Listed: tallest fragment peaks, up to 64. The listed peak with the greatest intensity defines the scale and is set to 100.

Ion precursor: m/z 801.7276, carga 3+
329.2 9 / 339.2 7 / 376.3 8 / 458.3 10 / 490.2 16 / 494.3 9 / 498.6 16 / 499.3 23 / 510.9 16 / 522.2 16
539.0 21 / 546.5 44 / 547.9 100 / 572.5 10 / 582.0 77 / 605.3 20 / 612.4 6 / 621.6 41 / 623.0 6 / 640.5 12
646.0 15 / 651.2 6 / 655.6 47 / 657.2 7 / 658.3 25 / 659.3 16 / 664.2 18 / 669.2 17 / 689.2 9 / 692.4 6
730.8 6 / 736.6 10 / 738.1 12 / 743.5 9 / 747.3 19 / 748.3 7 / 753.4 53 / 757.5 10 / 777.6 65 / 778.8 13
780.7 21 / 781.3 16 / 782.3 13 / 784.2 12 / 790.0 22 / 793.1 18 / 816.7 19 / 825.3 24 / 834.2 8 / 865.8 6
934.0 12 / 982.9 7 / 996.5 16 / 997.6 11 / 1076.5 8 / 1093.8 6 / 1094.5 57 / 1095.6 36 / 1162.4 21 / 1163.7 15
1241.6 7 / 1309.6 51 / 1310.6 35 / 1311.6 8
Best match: [TMT6plex]-AS[Phospho]PVTSPAAAFPTAS[Phospho]PANK[TMT6plex]
Est. probability: 90%
Close rivals: [TMT6plex]-ASPVTS[Phospho]PAAAFPTAS[Phospho]PANK[TMT6plex] (prob. 10%)
Same sequence; the site is what is uncertain.
PTMs: a TMT 6/10/11-plex tag on the N-terminus, phosphorylation on S2, phosphorylation on S15 and a TMT 6/10/11-plex tag on K19
Formula: C95[13C]8H167N23[15N]2O36P2
Explained intensity: 55%
Backbone bonds with an ion: 9 of 18
Protein match: Bromodomain adjacent to zinc finger domain protein 2A (BAZ2A, Q9UIF9)
Protein's organism: Homo sapiens
Neutral mass: 2402.161 Da
Annotated peaks (first sequence): 376.3 [y1], 490.2 [y2], 546.5 [b9^2], 547.9 [y8^2], 572.5 [y9-H3PO4^2 or b10-H2O^2], 582.0 [b10^2], 612.4 [y9-H2O^2], 621.6 [y9^2], 655.6 [b11^2], 657.2 [y10^2], 658.3 [y4], 664.2 [b4], 692.4 [y11^2], 747.3 [b5-H2O], 748.3 [b5-H2O isotope], 790.0 [b14^2], 825.3 [y5], 996.5 [y8-H3PO4], 1076.5 [y8-H2O], 1094.5 [y8], 1095.6 [y8 isotope], 1162.4 [b10], 1241.6 [y9], 1309.6 [b11], 1310.6 [b11 isotope]

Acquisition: Origin (species): Homo sapiens. Sample conditions: strain: HEK293T; material: cells; extract: phosphopeptide enrichment (Fe-NTA); fraction: 6. Digested with trypsin. The fragmentation method was CID, and the measurements were made on Orbitrap Fusion Lumos. Fragments were measured at unit resolution, so match them within 0.5 m/z.